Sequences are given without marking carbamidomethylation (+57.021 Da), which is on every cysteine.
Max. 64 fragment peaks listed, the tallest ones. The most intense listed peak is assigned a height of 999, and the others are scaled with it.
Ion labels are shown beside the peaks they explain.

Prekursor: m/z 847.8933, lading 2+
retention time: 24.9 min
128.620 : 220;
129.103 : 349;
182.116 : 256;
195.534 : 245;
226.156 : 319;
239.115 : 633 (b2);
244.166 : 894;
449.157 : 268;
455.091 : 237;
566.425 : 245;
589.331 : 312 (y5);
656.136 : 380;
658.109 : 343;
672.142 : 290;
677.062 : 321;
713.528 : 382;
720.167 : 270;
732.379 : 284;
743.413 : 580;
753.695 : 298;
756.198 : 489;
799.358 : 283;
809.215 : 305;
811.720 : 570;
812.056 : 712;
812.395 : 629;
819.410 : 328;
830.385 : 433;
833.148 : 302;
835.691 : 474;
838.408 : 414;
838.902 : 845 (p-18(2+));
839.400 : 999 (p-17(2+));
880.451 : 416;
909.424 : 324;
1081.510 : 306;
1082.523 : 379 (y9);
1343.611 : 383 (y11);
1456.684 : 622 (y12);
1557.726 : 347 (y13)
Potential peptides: {"HTLTCTYNDLDSVR": "90%"}
Precursor error: -0.6 ppm
Share of listed intensity explained: 27%
Neutral mass: 1693.772 Da
Order taken from the database: T4-C5, T6-D9, L10-R14

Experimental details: For digestion, trypsin was used. Mass spectrometer LTQ Orbitrap Elite, fragmentation HCD.